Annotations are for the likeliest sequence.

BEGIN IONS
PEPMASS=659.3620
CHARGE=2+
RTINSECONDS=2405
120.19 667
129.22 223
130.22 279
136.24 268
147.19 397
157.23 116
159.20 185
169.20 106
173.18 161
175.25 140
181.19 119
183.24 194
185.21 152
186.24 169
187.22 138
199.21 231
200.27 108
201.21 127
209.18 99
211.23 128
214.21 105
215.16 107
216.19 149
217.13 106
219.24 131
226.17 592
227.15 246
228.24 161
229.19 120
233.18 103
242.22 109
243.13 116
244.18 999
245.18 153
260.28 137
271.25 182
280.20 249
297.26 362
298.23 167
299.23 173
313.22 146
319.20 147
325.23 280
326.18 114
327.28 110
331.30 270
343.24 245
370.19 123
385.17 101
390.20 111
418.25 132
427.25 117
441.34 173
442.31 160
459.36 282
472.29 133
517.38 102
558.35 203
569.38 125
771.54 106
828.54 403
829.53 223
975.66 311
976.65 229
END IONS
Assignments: [(147.19, "y(1)"), (260.28, "y(2)"), (331.30, "y(3)"), (459.36, "y(4)"), (558.35, "y(5)"), (771.54, "y(7)"), (828.54, "y(8)"), (975.66, "y(9)"), (244.18, "b(2)"), (343.24, "b(3)"), (242.22, "y(2)-H2O"), (441.34, "y(4)-H2O"), (226.17, "b(2)-H2O"), (325.23, "b(3)-H2O"), (472.29, "b(4)-H2O"), (216.19, "a(2)"), (120.19, "imm(F)"), (829.53, "y(8) isotope"), (976.65, "y(9) isotope")]
Call: ENVFGNVVQAIK
How sure: 99%
Monoisotopic mass: 1316.7089 Da
Precursor error: +0.5 ppm
Explained intensity: 46%
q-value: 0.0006
Protein: Larval-specific very high density lipoprotein precursor (726182, A0A7M6UWP8)
Organism: Apis mellifera
Peptide ends: one end was not made by the enzyme

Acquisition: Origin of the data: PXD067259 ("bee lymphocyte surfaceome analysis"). The sample material stems from Apis mellifera. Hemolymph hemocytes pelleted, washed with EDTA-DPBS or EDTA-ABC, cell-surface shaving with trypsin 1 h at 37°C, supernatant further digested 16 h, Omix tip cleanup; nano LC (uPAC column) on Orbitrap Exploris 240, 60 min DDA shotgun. Experimental condition: material: hemocytes; extract: cell-surface tryptic shaving peptides. Peptides were generated by digestion with trypsin. These are HCD spectra acquired on Orbitrap Exploris 240. MS2 resolution: low (0.5 m/z tolerance).